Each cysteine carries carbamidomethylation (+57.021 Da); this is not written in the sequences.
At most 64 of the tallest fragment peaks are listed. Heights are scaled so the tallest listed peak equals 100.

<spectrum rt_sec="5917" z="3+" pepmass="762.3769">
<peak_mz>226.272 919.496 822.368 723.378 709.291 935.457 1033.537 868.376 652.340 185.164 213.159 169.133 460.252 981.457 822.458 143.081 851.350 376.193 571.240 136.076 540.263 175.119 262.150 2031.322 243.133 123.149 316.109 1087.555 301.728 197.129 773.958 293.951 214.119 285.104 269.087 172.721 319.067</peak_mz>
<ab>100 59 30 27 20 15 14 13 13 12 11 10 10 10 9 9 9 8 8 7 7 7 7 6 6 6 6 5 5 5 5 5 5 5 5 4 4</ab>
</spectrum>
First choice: AAANQDPAELEAANPVASW[Trp->Kynurenin]LSR
Confidence: very likely
Modifications: oxidation to kynurenine on W19
Bond coverage: 11 of 21
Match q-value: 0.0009
From protein: Uncharacterized protein (CHLRE_01g001100v5, A0A2K3E4N7)
Location: 198-219
Taxon: Chlamydomonas reinhardtii
Fragment assignments:
m/z 919.496: y8
m/z 723.378: y6
m/z 1033.537: y9
m/z 868.376: b9
m/z 652.340: y5
m/z 169.133: internal-PV-CO
m/z 460.252: y8²⁺
m/z 981.457: b10
m/z 143.081: b2
m/z 851.350: b9-NH3
m/z 571.240: b6
m/z 540.263: internal-PAELE
m/z 175.119: y1
m/z 262.150: y2
m/z 243.133: internal-EL
m/z 1087.555: y10-NH3
m/z 197.129: internal-PV
m/z 214.119: b3

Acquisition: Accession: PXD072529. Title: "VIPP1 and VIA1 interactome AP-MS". The study covers Synechocystis sp. PCC 6803 and Chlamydomonas reinhardtii. The sample: extract: co-immunoprecipitation eluate, in-gel trypsin digest. The proteins had been digested by trypsin. Spectra were acquired by HCD fragmentation.